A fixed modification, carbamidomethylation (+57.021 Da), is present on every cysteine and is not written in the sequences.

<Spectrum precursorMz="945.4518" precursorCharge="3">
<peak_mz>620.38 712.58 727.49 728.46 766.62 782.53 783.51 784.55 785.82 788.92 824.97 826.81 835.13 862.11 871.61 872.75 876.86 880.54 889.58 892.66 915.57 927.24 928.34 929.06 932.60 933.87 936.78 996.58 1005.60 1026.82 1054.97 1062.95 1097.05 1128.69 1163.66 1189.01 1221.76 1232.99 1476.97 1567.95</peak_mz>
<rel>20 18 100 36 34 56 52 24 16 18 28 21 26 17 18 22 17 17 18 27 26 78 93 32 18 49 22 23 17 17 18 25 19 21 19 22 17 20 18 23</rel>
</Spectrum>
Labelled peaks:
727.49 → y6
1005.60 → y17++
1232.99 → y21++
712.58 → b7
1054.97 → b19++
932.60 → y16-H2O++
996.58 → a10 or y17-H2O++
728.46 → y6 M+1
Candidates:
#1 ADIAVEILQAYEGTLEEDFPPDNER (60%)
Observed mass: 2833.334 Da

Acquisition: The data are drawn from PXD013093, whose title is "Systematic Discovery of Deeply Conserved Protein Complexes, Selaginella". Material from Selaginella moellendorffii was analysed. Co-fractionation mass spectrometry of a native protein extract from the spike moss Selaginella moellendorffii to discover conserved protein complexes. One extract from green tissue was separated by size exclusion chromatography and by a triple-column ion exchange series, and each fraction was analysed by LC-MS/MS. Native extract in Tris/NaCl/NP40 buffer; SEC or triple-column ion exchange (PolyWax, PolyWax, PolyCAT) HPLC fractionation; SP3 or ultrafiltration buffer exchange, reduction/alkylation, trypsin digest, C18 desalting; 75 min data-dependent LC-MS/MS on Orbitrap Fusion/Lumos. Conditions of this sample: run type: fraction series; material: green tissue; extract: native protein extract, size exclusion chromatography; fraction: SEC fraction 30. The enzyme used for digestion was trypsin. Recorded on Orbitrap Fusion Lumos. Fragments were measured at unit resolution, so match them within 0.5 m/z.